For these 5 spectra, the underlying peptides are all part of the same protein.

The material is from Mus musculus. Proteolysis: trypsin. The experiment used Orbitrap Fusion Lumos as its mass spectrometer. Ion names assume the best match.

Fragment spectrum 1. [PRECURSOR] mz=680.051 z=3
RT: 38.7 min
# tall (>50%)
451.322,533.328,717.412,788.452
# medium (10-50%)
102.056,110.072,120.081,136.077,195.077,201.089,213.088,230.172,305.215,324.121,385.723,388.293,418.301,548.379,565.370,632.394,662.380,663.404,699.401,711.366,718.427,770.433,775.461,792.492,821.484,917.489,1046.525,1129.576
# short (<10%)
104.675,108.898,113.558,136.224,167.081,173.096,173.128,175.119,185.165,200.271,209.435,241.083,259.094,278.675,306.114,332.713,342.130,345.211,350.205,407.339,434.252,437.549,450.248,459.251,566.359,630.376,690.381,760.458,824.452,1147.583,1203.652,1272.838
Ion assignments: 451.32 = y1 +K(tmtpro) | 565.37 = y2 +N | 792.49 = y4 +IN | 418.30 = b1 +(tmtpro)-L | 533.33 = b2 +D | 630.38 = b3 +P | 717.41 = b4 +S | 788.45 = b5 +A | 917.49 = b6 +E | 1046.53 = b7 +E | 1147.58 = b8 +T | 662.38 = y3-17 | 775.46 = y4-17 | 699.40 = b4-18 | 770.43 = b5-18 | 1129.58 = b8-18 | 760.46 = a5 | 201.09 = int AE | 213.09 = int DP | 241.08 = int EE-18 | 259.09 = int EE | 102.06 = imm(E) | 305.22 = tag ion
Plausible peptides:
#1 (tmtpro)-LDPSAEETVINNK(tmtpro): very strong

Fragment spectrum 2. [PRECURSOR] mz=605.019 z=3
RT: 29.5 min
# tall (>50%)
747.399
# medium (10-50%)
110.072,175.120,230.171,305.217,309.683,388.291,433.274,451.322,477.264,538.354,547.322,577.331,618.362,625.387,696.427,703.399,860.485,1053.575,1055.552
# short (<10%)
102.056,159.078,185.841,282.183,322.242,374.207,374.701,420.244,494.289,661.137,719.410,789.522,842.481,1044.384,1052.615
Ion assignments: 451.32 = y1 +K(tmtpro) | 538.35 = y2 +S | 625.39 = y3 +S | 696.43 = y4 +A | 433.27 = b1 +(tmtpro)-Q | 547.32 = b2 +N | 618.36 = b3 +A | 747.40 = b4 +E | 860.49 = b5 +I | 842.48 = b5-18 | 159.08 = int SA | 102.06 = imm(E) | 305.22 = tag ion
Plausible peptides:
#1 (tmtpro)-QNAEIVSAASSK(tmtpro): very strong

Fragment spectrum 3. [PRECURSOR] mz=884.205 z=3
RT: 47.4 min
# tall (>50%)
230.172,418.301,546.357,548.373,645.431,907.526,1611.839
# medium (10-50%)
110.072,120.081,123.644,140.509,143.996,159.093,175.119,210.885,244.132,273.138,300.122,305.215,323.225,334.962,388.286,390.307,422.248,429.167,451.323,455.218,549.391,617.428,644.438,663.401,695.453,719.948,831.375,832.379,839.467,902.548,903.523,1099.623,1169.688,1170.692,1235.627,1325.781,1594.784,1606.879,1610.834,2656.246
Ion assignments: 451.32 = y1 +K(tmtpro) | 663.40 = y6^2+ | 719.95 = y7^2+ +L | 418.30 = b1 +(tmtpro)-I | 546.36 = b2 +Q | 645.43 = b3 +V | 1099.62 = b7 | 1325.78 = b9 +IL | 390.31 = a1 | 617.43 = a3 | 455.22 = int PIED | 305.22 = tag ion
Plausible peptides:
#1 (tmtpro)-IQVPIEDILPSK(tmtpro)EEK(tmtpro): very strong

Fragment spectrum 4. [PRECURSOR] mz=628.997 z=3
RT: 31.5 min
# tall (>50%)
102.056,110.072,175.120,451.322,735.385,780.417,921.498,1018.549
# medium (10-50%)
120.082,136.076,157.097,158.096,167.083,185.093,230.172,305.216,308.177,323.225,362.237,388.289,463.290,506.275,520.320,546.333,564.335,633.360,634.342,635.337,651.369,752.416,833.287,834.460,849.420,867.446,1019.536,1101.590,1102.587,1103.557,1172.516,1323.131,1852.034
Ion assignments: 175.12 = y1 +R | 506.28 = y4 +LSM | 634.34 = y5 +Q | 735.39 = y6 +T | 834.46 = y7 +V | 921.50 = y8 +S | 1018.55 = y9 +P | 362.24 = b1 +(tmtpro)-G | 463.29 = b2 +T | 564.34 = b3 +T | 651.37 = b4 +S | 780.42 = b5 +E | 867.45 = b6 +S | 158.10 = y1-17 | 546.33 = b3-18 | 633.36 = b4-18 | 849.42 = b6-18 | 752.42 = a5 | 157.10 = int SP-28 | 167.08 = int SP-18 | 185.09 = int SP | 102.06 = imm(E) | 305.22 = tag ion
Plausible peptides:
#1 (tmtpro)-GTTSESPSVTQLSMR: very strong

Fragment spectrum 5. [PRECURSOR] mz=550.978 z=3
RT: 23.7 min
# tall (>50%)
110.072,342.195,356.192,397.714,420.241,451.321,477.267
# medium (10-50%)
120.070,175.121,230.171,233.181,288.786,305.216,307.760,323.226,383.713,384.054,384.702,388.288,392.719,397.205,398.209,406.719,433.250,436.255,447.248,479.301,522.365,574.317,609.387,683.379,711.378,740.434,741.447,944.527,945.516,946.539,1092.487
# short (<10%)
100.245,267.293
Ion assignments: 451.32 = y1 +K(tmtpro) | 522.37 = y2 +A | 609.39 = y3 +S | 740.43 = y4 +M | 420.24 = b1 +(tmtpro)-D | 477.27 = b2 +G | 574.32 = b3 +P | 711.38 = b4 +H | 356.19 = b4^2+ | 406.72 = b5^2+ +T | 397.71 = b5-18^2+ | 447.25 = b6-18^2+ | 683.38 = a4 | 110.07 = imm(H) | 305.22 = tag ion
Plausible peptides:
#1 (tmtpro)-DGPHTVMSAK(tmtpro): very strong

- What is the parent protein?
  Nuclear receptor coactivator 7 (Ncoa7, Q6DFV7).

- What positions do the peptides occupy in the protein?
  QNAEIVSAASSK (29-40), GTTSESPSVTQLSMR (384-398), DGPHTVMSAK (448-457), LDPSAEETVINNK (591-603), IQVPIEDILPSKEEK (636-650).

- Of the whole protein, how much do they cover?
  7% of the protein: 65 of 943 residues.